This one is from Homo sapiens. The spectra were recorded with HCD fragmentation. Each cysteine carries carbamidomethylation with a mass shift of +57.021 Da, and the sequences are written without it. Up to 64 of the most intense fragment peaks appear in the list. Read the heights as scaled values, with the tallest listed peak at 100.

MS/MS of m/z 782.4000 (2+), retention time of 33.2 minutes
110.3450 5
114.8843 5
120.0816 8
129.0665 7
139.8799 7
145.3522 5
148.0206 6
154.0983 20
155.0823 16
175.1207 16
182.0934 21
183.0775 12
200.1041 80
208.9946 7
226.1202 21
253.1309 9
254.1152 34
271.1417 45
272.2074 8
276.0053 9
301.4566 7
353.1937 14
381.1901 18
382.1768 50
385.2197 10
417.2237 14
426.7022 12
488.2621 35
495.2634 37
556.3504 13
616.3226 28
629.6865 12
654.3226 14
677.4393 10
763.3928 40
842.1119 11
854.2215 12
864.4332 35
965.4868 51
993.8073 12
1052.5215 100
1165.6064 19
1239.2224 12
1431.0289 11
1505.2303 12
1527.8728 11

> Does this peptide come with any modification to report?
The answer is no.

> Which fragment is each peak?
1052.52 (y9), 200.10 (b2), 965.49 (y8), 382.18 (b4-NH3), 271.14 (b3), 763.39 (y6), 495.26 (b5-NH3), 488.26 (y4), 864.43 (y7), 254.12 (b3-NH3), 616.32 (y5), 182.09 (b2-H2O), 1165.61 (y10), 381.19 (b4-H2O), 175.12 (y1), 417.22 (y3), 183.08 (b2-NH3), 253.13 (b3-H2O), 120.08 (immonium F)

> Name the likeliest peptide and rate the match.
QAAQLSTTFQAQNR
Confidence: 99%
Next best: none

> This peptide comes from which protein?
Guanylate-binding protein 5 (GBP5, Q96PP8), residues 551 to 564.

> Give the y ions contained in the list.
y1, y3, y4, y5, y6, y7, y8, y9 and y10.

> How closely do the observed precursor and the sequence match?
We calculate m/z 782.3973, so the error is +3.4 ppm.